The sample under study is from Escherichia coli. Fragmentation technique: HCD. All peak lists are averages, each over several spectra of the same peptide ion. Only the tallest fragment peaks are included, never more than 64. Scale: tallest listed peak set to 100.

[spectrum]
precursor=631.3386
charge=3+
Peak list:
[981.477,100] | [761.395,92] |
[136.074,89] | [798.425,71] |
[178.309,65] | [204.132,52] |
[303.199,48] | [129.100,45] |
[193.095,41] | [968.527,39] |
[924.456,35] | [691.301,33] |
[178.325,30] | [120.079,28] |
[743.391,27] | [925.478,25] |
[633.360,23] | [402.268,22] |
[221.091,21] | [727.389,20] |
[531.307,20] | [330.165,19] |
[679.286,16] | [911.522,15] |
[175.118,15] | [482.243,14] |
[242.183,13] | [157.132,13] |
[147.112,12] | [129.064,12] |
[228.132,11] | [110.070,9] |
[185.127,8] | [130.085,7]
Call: LKEQVEALGYETEVVGK
Match confidence: firm, 99%
Chemical formula: C84H138N20O29; Monoisotopic mass: 1890.9939 Da; Order not fixed by the main ion series: L1-K2, E3-E6, E11-T12
Identified fragments:
981.477: y9
761.395: y7
136.074: immonium Y
798.425: b7
204.132: y2
303.199: y3
129.100: y1-H2O
193.095: internal GY-CO
968.527: b9
924.456: y8
743.391: y7-H2O
402.268: y4
221.091: internal GY
727.389: b6
531.307: y5
330.165: internal TEV
242.183: b2
157.132: internal AL-CO
147.112: y1
228.132: internal QV
185.127: internal AL
130.085: y1-NH3